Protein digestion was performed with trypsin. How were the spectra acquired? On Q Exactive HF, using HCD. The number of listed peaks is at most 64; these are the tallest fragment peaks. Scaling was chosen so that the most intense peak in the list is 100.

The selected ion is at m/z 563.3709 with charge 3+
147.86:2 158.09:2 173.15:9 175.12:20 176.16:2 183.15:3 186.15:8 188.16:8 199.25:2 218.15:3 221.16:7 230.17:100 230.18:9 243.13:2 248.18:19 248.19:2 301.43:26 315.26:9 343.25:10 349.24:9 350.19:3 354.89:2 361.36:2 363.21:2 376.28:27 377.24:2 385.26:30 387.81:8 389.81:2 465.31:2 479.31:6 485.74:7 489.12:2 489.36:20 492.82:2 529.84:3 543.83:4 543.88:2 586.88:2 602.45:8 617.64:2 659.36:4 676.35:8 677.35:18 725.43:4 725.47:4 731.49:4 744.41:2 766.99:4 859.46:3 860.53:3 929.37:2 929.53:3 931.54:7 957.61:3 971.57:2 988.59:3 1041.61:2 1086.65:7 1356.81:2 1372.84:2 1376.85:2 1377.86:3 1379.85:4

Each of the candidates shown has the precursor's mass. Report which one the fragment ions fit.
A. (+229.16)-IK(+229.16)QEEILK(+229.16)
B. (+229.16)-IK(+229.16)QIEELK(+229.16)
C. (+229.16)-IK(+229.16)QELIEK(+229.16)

Choice A ((+229.16)-IK(+229.16)QEEILK(+229.16)).

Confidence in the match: firm
Peak identities:
ion	m/z
cleaved tag	230.17
a1+	315.26
b1+	343.25
y1+	376.28
b4++	479.31
y2+	489.36
b5++	543.83
y3+	602.45
y4+	731.49
int(K(+229.16)QEE)	744.41
y5+	860.53
b4+	957.61
y6-NH3+	971.57
y6+	988.59
b5+	1086.65